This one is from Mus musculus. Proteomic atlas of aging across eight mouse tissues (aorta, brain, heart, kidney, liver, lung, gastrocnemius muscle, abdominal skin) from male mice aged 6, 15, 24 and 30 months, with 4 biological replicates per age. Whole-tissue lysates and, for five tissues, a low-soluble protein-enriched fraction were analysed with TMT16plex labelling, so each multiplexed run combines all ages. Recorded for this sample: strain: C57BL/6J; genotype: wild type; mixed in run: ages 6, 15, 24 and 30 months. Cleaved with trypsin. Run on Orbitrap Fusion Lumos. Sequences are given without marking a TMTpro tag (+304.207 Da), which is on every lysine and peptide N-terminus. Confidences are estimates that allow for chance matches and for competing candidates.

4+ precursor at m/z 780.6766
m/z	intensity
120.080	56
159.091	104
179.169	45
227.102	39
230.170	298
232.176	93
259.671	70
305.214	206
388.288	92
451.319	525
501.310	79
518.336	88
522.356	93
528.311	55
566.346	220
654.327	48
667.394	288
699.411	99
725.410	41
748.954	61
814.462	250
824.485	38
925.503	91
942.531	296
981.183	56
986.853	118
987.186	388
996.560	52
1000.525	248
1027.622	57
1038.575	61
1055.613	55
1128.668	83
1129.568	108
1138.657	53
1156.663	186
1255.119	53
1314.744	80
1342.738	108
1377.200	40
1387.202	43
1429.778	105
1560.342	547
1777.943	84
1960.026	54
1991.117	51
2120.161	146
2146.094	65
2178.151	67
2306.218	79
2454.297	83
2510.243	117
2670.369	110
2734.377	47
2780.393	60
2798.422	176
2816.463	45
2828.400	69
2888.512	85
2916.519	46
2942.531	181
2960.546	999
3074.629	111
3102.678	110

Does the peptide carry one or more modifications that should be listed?
Negative.

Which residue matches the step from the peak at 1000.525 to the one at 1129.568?
The residue matching the gap of 129.043 is glutamate (E), residue mass 129.043.

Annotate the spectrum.
| m/z | ion |
|---|---|
| 120.08 | immonium F |
| 159.09 | immonium W |
| 227.10 | internal PE |
| 259.67 | b2++ |
| 305.21 | tag ion |
| 451.32 | y1 |
| 501.31 | b2-NH3 |
| 518.34 | b2 |
| 528.31 | b7++ |
| 566.35 | y2 |
| 667.39 | y3 |
| 699.41 | b4-NH3 |
| 814.46 | y4 |
| 925.50 | b6-NH3 |
| 942.53 | b6 |
| 1000.53 | y6 |
| 1027.62 | a7 |
| 1055.61 | b7 |
| 1128.67 | a8 |
| 1129.57 | y7 |
| 1138.66 | b8-H2O |
| 1156.66 | b8 |
| 1314.74 | a9 |
| 1342.74 | b9 |
| 1429.78 | b10 |
| 1560.34 | precursor++ |
| 1777.94 | y10 |
| 1991.12 | b12 |
| 2120.16 | b13 |
| 2178.15 | y13 |
| 2306.22 | b15 |

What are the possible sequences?
GRPTPEITWSKEEGEFTDK
Posterior probability: 0.99